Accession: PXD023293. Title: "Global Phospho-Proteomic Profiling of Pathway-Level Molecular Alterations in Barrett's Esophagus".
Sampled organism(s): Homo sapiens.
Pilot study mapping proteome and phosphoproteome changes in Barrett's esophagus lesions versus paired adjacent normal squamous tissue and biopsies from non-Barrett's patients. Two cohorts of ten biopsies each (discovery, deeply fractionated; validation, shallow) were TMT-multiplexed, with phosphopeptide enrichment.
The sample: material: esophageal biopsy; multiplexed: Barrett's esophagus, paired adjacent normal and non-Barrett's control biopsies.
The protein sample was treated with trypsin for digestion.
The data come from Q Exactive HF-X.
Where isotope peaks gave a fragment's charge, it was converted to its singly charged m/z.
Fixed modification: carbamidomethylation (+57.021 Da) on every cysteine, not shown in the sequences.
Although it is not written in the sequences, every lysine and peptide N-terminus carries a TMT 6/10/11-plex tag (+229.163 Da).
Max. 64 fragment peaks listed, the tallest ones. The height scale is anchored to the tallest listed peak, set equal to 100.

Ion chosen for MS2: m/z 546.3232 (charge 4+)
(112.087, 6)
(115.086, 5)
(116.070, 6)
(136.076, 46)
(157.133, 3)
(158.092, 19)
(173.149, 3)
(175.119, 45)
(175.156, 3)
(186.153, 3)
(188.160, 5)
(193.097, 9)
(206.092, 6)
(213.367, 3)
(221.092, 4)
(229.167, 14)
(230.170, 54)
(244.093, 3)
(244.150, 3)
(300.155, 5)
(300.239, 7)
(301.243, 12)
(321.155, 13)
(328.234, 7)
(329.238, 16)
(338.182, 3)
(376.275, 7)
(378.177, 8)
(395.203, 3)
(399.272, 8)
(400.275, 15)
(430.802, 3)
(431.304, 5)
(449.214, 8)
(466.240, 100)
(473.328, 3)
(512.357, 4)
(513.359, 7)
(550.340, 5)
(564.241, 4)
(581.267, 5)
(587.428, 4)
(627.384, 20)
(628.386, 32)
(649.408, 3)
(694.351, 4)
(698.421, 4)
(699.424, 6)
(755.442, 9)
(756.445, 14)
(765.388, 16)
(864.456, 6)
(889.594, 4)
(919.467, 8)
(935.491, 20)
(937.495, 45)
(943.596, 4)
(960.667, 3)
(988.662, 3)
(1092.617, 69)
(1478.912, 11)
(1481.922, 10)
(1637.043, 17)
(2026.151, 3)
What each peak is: 175.119 -> y1 +R, 943.596 -> b4, 627.384 -> b12+++, 158.092 -> y1-NH3, 399.272 -> b3-NH3++, 112.087 -> Imm-R-NH3, 230.170 -> intact tag
Candidate: QKVEPLRAELQEGAR (60%)
Precursor neutral mass: 2181.264 Da